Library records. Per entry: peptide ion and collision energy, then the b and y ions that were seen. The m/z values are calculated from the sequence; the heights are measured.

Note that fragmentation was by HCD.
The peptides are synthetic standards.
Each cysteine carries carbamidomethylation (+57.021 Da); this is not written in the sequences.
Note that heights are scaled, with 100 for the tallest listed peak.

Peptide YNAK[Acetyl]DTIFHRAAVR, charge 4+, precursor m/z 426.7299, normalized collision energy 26
m=175.119 i=5 y1
m=278.114 i=10 b2
m=286.168 i=4 y7³⁺
m=286.685 i=4 y5²⁺
m=349.151 i=5 b3
m=355.214 i=17 y6²⁺
m=357.545 i=3 y9³⁺
m=368.169 i=2 b6²⁺
m=395.888 i=2 y10³⁺
m=416.262 i=2 y4
m=428.749 i=100 y7²⁺
m=452.590 i=13 y11³⁺
m=476.269 i=20 y12³⁺
m=485.291 i=27 y8²⁺
m=514.283 i=8 y13³⁺
m=519.256 i=3 b4
m=535.815 i=30 y9²⁺
m=593.328 i=73 y10²⁺
m=634.283 i=3 b5
m=678.381 i=25 y11²⁺
m=713.899 i=3 y12²⁺
m=735.331 i=5 b6

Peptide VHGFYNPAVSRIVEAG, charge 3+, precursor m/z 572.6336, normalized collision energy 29
m=147.076 i=21 y2
m=237.135 i=27 b2
m=276.119 i=5 y3
m=294.156 i=7 b3
m=359.669 i=16 b6²⁺
m=375.187 i=1 y4
m=408.195 i=21 b7²⁺
m=441.224 i=8 b4
m=443.714 i=7 b8²⁺
m=499.785 i=10 y10²⁺
m=604.288 i=10 b5
m=614.815 i=12 b11²⁺
m=644.373 i=4 y6
m=671.357 i=22 b12²⁺
m=711.872 i=1 y13²⁺
m=718.331 i=100 b6
m=720.891 i=20 b13²⁺
m=731.405 i=34 y7
m=785.412 i=47 b14²⁺
m=820.931 i=2 b15²⁺
m=830.473 i=72 y8
m=886.421 i=9 b8
m=901.510 i=9 y9
m=985.489 i=2 b9
m=998.563 i=6 y10

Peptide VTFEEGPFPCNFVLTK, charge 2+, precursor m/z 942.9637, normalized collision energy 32
m=147.113 i=13 y1
m=201.123 i=16 b2
m=248.160 i=30 y2
m=348.192 i=5 b3
m=361.245 i=29 y3
m=460.313 i=12 y4
m=477.234 i=16 b4
m=489.758 i=13 y8²⁺
m=563.292 i=3 y9²⁺
m=606.277 i=4 b5
m=607.381 i=7 y5
m=611.818 i=4 y10²⁺
m=640.329 i=5 y11²⁺
m=663.298 i=4 b6
m=704.850 i=1 y12²⁺
m=721.424 i=10 y6
m=760.351 i=2 b7
m=769.371 i=1 y13²⁺
m=881.455 i=6 y7
m=907.420 i=3 b8
m=978.508 i=100 y8
m=1125.576 i=8 y9
m=1222.629 i=43 y10
m=1279.650 i=51 y11
m=1408.693 i=15 y12
m=1537.736 i=5 y13
m=1684.804 i=3 y14

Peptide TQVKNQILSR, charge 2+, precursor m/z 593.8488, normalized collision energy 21
m=175.119 i=10 y1
m=230.114 i=100 b2
m=262.151 i=22 y2
m=329.182 i=59 b3
m=375.235 i=15 y3
m=429.761 i=9 y7²⁺
m=457.277 i=9 b4
m=479.296 i=76 y8²⁺
m=488.319 i=6 y4
m=543.325 i=9 y9²⁺
m=571.320 i=19 b5
m=616.378 i=7 y5
m=730.421 i=95 y6
m=812.462 i=8 b7
m=858.516 i=70 y7
m=925.547 i=9 b8
m=957.584 i=84 y8
m=1012.579 i=6 b9

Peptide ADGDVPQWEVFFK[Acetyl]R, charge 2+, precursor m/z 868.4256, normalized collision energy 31
m=175.119 i=4 y1
m=187.071 i=7 b2
m=244.093 i=3 b3
m=345.224 i=4 y2
m=359.120 i=29 b4
m=458.188 i=6 b5
m=492.293 i=7 y3
m=639.361 i=17 y4
m=639.835 i=27 y9²⁺
m=689.369 i=1 y10²⁺
m=738.430 i=14 y5
m=867.472 i=18 y6
m=1053.552 i=37 y7
m=1181.610 i=8 y8
m=1278.663 i=100 y9
m=1377.731 i=2 y10

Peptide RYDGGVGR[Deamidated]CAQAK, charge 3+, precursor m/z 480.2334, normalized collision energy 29
m=147.113 i=6 y1
m=218.150 i=9 y2
m=275.124 i=2 b5²⁺
m=289.142 i=20 y5²⁺
m=320.172 i=4 b2
m=324.659 i=2 b6²⁺
m=346.208 i=6 y3
m=417.246 i=22 y4
m=435.199 i=18 b3
m=492.220 i=7 b4
m=549.242 i=100 b5
m=577.276 i=73 y5
m=648.310 i=41 b6
m=705.331 i=23 b7
m=734.361 i=2 y6
m=791.383 i=11 y7
m=862.417 i=2 b8

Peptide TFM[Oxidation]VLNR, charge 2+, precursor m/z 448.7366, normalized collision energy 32
m=175.119 i=18 y1
m=249.123 i=24 b2
m=289.162 i=18 y2
m=324.679 i=6 y5²⁺
m=396.159 i=10 b3
m=398.213 i=8 y6²⁺
m=402.246 i=48 y3
m=501.314 i=100 y4
m=648.350 i=90 y5
m=795.418 i=6 y6

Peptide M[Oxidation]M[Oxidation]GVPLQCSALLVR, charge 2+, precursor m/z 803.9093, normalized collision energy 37
m=175.119 i=10 y1
m=274.187 i=3 y2
m=295.078 i=47 b2
m=352.100 i=28 b3
m=387.271 i=4 y3
m=451.168 i=9 b4
m=500.355 i=3 y4
m=571.393 i=3 y5
m=578.829 i=3 y10²⁺
m=658.425 i=5 y6
m=818.455 i=9 y7
m=946.514 i=9 y8
m=1059.598 i=5 y9
m=1156.651 i=100 y10
m=1255.719 i=2 y11
m=1312.741 i=8 y12